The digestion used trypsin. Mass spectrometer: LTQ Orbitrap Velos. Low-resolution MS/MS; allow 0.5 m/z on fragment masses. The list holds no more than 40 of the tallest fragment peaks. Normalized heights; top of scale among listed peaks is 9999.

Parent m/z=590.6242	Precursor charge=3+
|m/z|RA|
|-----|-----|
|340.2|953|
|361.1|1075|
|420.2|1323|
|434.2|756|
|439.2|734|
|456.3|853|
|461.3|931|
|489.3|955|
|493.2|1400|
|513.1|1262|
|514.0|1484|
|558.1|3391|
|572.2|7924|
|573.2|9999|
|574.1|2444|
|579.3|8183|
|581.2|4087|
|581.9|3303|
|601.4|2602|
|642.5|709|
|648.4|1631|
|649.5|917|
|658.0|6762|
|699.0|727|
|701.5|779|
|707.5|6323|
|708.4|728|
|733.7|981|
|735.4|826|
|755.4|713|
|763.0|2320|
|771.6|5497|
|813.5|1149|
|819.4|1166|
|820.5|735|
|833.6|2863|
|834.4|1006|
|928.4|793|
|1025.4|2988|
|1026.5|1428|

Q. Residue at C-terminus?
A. Lysine (K).

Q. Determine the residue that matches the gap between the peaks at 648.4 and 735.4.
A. The observed gap, 87.0, agrees with the residue mass of serine (S), 87.0.

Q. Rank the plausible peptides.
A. NNQVISHQNSWDLSK
Match confidence: very strong, 99%

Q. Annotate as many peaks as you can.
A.
658.0 y11++
707.5 y12++
771.6 y13++
558.1 y9++
601.4 y10++
648.4 y5
819.4 y14-H2O++
489.3 y8++
461.3 b8++
649.5 y5 iso1
456.3 b4
735.4 y6

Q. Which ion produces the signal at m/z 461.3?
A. m/z 461.3 represents b8++, namely the first 8 residues (NNQVISHQ), charge 2+.